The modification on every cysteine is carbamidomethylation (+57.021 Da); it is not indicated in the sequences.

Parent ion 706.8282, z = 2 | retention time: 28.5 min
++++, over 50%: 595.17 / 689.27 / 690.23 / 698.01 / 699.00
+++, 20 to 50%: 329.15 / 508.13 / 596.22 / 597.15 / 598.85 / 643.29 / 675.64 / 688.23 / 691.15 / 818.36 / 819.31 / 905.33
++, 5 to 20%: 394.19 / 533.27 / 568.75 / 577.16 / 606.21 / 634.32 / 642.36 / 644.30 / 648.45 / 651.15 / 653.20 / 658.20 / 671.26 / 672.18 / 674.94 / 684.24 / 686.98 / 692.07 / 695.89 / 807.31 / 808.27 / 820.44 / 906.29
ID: GYQEQVLSNCSK, probability 90%
Molecular formula: C58H93N17O22S
Mass error: +1.2 ppm
Bond coverage: 4 of 11
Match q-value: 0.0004
Precursor neutral mass: 1411.642 Da
Fragment matches:
y3 +CSK	394.19
y4 +N	508.13
y5 +S	595.17
y7 +VL	807.31
b5	606.21
b7 +VL	818.36
b8 +S	905.33
y5-H2O	577.16
b6-NH3	688.23
p-H2O++	698.01
y5 13C	596.22
b8 13C	906.29

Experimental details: Protease: trypsin. Fragmentation | CID. Fragments were measured at unit resolution, so match them within 0.5 m/z.